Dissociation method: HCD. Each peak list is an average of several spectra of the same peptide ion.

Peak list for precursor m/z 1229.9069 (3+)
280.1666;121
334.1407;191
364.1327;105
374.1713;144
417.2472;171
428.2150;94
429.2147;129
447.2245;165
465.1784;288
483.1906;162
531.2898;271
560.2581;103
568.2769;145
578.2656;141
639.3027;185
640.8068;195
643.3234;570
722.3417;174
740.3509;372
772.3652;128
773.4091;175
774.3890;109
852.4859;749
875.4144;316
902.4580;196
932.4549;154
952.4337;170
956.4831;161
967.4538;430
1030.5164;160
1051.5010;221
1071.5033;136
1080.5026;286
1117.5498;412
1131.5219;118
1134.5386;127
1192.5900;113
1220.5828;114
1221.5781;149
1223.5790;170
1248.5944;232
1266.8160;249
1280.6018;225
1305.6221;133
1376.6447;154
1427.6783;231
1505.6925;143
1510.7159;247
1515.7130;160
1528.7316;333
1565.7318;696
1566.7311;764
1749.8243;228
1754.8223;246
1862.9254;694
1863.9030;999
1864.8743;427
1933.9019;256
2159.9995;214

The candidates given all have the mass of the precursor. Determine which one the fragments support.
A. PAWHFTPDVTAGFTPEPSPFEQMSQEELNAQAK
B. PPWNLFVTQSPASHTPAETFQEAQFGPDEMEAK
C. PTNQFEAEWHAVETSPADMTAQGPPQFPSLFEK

Final answer: A, PAWHFTPDVTAGFTPEPSPFEQMSQEELNAQAK. b and y ions that find a matching peak: 26 for A, 1 for B and 4 for C.

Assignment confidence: 99%
Assigned peaks:
967.45 y17²⁺
1117.55 y10
740.35 b6
1528.73 b14
875.41 y15²⁺
1080.50 y19²⁺
531.29 y5
1933.90 y17
1510.72 b14-H2O
1754.82 b16
1248.59 y11
1427.68 b13
1749.82 y15
1280.60 b12
1051.50 b9
2160.00 y19
902.46 y8
640.81 b12²⁺
639.30 b5
773.41 y7
722.34 b6-H2O
417.25 y4
1223.58 b11
952.43 b8
1030.52 y9
1376.64 y12
374.17 int. PFE
1505.69 y13
1071.50 y19-H2O²⁺
429.21 int. PSPF
1134.54 b10-H2O
1220.58 b22²⁺
428.22 int. ELNA